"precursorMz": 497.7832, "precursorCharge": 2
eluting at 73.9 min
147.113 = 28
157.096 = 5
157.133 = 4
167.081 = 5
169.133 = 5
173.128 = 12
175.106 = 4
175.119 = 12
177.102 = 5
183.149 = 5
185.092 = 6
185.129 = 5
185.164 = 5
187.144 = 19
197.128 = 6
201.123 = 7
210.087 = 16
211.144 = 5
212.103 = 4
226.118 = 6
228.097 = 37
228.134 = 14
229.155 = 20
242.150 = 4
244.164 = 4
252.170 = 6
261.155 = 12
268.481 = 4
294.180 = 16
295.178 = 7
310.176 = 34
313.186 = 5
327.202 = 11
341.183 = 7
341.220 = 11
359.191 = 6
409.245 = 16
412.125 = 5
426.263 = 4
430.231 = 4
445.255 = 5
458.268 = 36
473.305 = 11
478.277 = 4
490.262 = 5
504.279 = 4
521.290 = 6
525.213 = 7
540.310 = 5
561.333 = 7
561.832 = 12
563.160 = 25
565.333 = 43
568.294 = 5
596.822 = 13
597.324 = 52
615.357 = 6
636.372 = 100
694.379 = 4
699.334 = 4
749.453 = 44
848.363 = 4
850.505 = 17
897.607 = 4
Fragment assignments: 147.113 = y1, 310.176 = y2, 409.245 = y3, 565.333 = y5, 636.372 = y6, 749.453 = y7, 850.505 = y8, 359.191 = b3, 430.231 = b4, 228.097 = b2-H2O, 341.183 = b3-H2O, 157.096 = internal GV, 157.133 = internal IA-CO, 185.129 = internal IA, 228.134 = internal AGV, 242.150 = internal IAG, 327.202 = internal AGVV, 341.220 = internal IAGV
Suggested sequence: (carb)-TTIAGVVYK [confident, 99%]
PTMs: carbamylation on the N-terminus; Neutral mass: 993.552 Da

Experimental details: In terms of species, the sample is from Homo sapiens. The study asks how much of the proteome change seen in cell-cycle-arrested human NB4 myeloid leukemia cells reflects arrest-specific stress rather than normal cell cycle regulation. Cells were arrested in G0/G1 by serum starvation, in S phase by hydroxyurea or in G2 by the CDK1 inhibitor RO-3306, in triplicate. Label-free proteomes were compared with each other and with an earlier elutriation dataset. Experimental condition: strain: NB4; material: cells; medium: RPMI-1640; method: label-free nanoLC-MS/MS, Q Exactive, Top10 HCD. The technique used to fragment the peptides was HCD.